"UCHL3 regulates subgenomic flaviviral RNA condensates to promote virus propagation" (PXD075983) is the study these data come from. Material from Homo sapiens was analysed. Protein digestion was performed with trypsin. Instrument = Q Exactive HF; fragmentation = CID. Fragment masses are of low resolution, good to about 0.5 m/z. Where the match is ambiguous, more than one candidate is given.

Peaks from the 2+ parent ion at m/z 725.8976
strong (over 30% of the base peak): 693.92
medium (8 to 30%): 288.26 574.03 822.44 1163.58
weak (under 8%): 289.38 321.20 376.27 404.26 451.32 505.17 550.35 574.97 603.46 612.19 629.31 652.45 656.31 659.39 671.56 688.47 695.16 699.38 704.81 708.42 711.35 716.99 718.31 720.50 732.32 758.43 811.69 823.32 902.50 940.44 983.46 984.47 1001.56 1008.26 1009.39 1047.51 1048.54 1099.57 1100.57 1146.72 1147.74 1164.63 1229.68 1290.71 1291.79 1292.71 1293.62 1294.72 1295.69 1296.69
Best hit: [TMTpro]-VTM[Oxidation]AVPEDLR
Assignment confidence: 99%
Modifications: a TMTpro tag on the N-terminus and oxidation on M3 | Molecular formula: C56[13C]7H108N14[15N]2O20S | Precursor error: -1.1 ppm | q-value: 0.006 | Protein match: RNA-binding protein FXR2 (FXR2, P51116) | Location: 139-148 | Observed mass: 1449.781 Da | Order not shown by the fragments: T2-V5, P6-E7, L9-R10
Peaks accounted for: 288.26 (y2+) | 1163.58 (b8+) | 822.44 (b5+) | 716.99 (parent-H2O++) | 404.26 (b1+) | 629.31 (y5+) | 1047.51 (y9+) | 1164.63 (b8+ 13C) | 1048.54 (b7+) | 376.27 (a1+) | 823.32 (b5+ 13C)